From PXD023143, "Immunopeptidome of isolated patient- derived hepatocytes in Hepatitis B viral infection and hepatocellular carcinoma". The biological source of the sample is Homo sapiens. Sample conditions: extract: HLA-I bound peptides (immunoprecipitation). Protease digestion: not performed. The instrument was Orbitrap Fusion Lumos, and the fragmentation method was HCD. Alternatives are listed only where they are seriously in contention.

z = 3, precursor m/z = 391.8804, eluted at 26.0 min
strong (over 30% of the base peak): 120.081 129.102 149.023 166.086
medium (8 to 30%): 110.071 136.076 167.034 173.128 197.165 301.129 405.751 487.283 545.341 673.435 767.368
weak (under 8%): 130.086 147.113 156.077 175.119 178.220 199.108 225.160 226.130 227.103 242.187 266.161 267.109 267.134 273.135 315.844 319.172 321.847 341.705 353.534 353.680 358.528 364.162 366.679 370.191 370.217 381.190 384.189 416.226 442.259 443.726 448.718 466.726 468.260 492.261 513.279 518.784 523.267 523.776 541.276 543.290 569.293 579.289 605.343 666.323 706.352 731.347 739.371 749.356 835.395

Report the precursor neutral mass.
Multiplying (m/z − 1.00728) by 3 gives a neutral mass of 1172.619 Da.

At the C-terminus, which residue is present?
Phenylalanine, symbol F.

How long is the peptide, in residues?
The peptide has 10 residues.

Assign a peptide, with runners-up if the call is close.
- KLPEHKSSTF (very strong, 99%)

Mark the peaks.
110.071 Imm-H, 120.081 Imm-F, 166.086 y(1), 225.160 b(2)-17, 226.130 b(4)-17^2, 242.187 b(2), 267.134 y(2), 353.680 y(6)^2, 364.162 internal PEH, 466.726 y(8)^2, 523.267 y(9)^2, 569.293 y(5), 579.289 internal PEHKS, 605.343 b(5), 666.323 internal PEHKSS, 706.352 y(6), 835.395 y(7)

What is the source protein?
ERI1 exoribonuclease 2 (ERI2, A8K979), residues 500 to 509.

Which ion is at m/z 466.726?
m/z 466.726 is labelled y(8)^2, which refers to the last 8 residues (PEHKSSTF), charge 2+.

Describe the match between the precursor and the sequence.
Theoretical m/z = 391.8803, thus error = +0.3 ppm.